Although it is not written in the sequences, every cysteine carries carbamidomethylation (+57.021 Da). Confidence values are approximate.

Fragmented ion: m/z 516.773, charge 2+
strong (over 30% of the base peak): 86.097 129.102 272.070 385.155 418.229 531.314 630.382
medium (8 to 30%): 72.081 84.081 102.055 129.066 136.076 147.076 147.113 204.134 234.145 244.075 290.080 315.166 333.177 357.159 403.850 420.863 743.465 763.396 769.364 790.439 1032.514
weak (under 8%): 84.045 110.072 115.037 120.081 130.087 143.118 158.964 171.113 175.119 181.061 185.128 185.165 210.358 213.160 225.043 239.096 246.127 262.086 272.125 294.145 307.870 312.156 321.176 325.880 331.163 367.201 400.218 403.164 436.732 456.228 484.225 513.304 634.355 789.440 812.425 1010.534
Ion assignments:
147.113	y1
234.145	y2
321.176	y3
418.229	y4
531.314	y5
630.382	y6
743.465	y7
290.080	b2
403.164	b3
129.102	y1-H2O
130.087	y1-NH3
400.218	y4-H2O
513.304	y5-H2O
272.070	b2-H2O
385.155	b3-H2O
484.225	b4-H2O
102.055	a1
262.086	a2
185.165	int IV-CO
213.160	int IV
272.125	int PSS
72.081	imm. V
84.045	imm. E-H2O
84.081	imm. K-NH3
86.097	imm. L/I
Possible sequences:
1. ECIVLPSSK [confident]
PTMs: only the fixed ones; Calculated monoisotopic mass: 1031.5321 Da; Cleavages seen: 7 of 8; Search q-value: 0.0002; Protein match: Small ribosomal subunit protein uS8 (rps8p, A0A060HD85); Protein's organism: Nitrososphaera viennensis

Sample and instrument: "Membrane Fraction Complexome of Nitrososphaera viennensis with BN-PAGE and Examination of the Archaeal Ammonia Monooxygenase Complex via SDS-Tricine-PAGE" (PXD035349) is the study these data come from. Sample: Nitrososphaera viennensis EN76. Experimental condition: strain: EN76; material: membrane fraction; medium: freshwater medium with ammonium chloride and pyruvate; setting: continuous bioreactor culture; extract: n-dodecyl-beta-D-maltoside solubilised membrane proteins, gel bands. The enzyme used for digestion was trypsin. Acquisition was done on Q Exactive HF. Note that fragments of known charge are reported as if singly charged.